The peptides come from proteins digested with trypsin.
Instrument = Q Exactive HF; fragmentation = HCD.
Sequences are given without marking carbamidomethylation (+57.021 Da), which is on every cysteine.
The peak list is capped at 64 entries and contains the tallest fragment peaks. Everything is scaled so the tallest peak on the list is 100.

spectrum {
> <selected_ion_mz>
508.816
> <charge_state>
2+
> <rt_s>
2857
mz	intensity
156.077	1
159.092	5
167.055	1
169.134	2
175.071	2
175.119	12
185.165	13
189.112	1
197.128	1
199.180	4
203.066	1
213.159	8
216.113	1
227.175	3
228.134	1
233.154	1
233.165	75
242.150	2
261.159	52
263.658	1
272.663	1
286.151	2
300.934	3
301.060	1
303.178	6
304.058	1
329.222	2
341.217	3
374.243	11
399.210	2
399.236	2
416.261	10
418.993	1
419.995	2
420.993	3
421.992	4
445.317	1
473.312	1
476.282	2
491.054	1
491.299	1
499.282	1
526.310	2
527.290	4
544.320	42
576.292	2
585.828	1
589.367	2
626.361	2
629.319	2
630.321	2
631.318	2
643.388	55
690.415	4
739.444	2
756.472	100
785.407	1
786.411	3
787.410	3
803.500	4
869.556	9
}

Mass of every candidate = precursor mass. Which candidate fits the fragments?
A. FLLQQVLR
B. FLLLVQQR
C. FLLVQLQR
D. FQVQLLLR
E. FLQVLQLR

C, which is FLLVQLQR.

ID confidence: 99%
Assignments:
- 175.119: y1
- 185.165: int LV-CO
- 199.180: int LL-CO
- 213.159: int LV
- 227.175: int LL
- 228.134: int VQ
- 233.165: a2
- 242.150: int QL
- 261.159: b2
- 272.663: y4^2
- 286.151: y2-NH3
- 303.178: y2
- 341.217: int LVQ
- 374.243: b3
- 399.236: y3-NH3
- 416.261: y3
- 445.317: a4
- 473.312: b4
- 526.310: y4-H2O
- 527.290: y4-NH3
- 544.320: y4
- 626.361: y5-NH3
- 643.388: y5
- 739.444: y6-NH3
- 756.472: y6
- 869.556: y7